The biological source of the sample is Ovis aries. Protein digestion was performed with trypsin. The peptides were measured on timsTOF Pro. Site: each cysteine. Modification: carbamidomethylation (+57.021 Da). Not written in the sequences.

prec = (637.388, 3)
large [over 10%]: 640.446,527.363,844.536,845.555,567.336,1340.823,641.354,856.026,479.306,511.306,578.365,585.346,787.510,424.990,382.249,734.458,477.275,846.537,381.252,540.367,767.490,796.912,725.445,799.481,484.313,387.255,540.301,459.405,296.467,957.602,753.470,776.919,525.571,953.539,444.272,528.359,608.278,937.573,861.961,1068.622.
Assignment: TVIEKPVWLGFLGPIIK (confidence 90%)
Formula: C95H152N20O21 | Calculated monoisotopic mass: 1909.1441 Da | Matched intensity: 40% | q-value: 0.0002 | Neutral mass: 1909.142 Da | Order not fixed by the main ion series: T1-E4, K5-W8, G13-K17
Ion assignments: 640.446 (y6) | 527.363 (y5) | 844.536 (y8) | 479.306 (y9++) | 511.306 (KPVW internal) | 787.510 (y7) | 734.458 (y13++) | 477.275 (b8++) | 381.252 (LGPI internal) | 957.602 (y9) | 953.539 (b8)